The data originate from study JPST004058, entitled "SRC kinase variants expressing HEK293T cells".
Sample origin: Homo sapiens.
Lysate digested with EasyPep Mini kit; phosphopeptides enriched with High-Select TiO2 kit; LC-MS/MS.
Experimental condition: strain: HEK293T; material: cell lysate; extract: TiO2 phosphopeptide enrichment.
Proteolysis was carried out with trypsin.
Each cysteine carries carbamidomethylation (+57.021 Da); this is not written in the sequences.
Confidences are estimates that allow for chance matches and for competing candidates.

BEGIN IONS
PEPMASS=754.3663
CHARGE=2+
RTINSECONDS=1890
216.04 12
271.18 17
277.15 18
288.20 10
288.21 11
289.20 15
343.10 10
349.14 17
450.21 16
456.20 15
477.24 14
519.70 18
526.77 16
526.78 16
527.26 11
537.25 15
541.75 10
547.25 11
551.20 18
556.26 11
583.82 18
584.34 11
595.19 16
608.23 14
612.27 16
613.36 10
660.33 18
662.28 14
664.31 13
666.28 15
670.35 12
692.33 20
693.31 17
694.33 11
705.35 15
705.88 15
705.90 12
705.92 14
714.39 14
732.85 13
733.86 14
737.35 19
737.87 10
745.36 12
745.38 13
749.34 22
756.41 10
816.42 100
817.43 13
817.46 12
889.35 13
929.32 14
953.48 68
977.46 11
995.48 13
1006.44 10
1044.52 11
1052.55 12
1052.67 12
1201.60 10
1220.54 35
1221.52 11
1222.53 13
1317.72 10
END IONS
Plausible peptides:
* VY(ph)IVHGVQEDLR - 99%
Chemical formula: C64H103N18O22P; Theoretical neutral mass: 1506.7232 Da; Error: -3.4 ppm; Intensity explained: 37%; Bonds covered: 7 of 11; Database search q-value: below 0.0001; From protein: Exosome complex component RRP42 (EXOSC7, Q15024); Taxon: Homo sapiens
Fragment ions:
mz,ion
271.18,y2-NH3
288.20,y2
343.10,b2
456.20,b3
477.24,y8²⁺
526.77,y9²⁺
537.25,b4-H2O
660.33,y5
692.33,b5
745.36,parent-H2O²⁺
749.34,b6
816.42,y7
953.48,y8
1052.55,y9
1220.54,b10